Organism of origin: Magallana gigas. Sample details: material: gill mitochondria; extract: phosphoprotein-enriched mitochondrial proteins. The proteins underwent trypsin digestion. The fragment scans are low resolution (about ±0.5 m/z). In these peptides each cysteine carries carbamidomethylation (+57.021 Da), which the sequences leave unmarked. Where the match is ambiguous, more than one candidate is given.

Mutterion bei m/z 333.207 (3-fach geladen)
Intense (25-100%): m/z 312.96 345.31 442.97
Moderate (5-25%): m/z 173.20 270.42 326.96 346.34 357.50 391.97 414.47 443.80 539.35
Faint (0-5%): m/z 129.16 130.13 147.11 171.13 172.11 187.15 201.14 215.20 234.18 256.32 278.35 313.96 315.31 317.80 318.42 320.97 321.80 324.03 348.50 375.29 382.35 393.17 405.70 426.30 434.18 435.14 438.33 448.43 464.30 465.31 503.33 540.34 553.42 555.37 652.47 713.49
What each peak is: 357.50 y6(2+); 375.29 y3; 414.47 y7(2+); 426.30 b8(2+); 442.97 y8(2+)
Candidate peptides:
* LGNPLKLDK (near certain)
Chemical formula: C45H80N12O13
Monoisotopic mass: 996.5968 Da
Explained intensity: 36%
Cleavages seen: 5 of 8
Neutral mass: 996.599 Da
Stretches of unproven order: P4-K6, L7-D8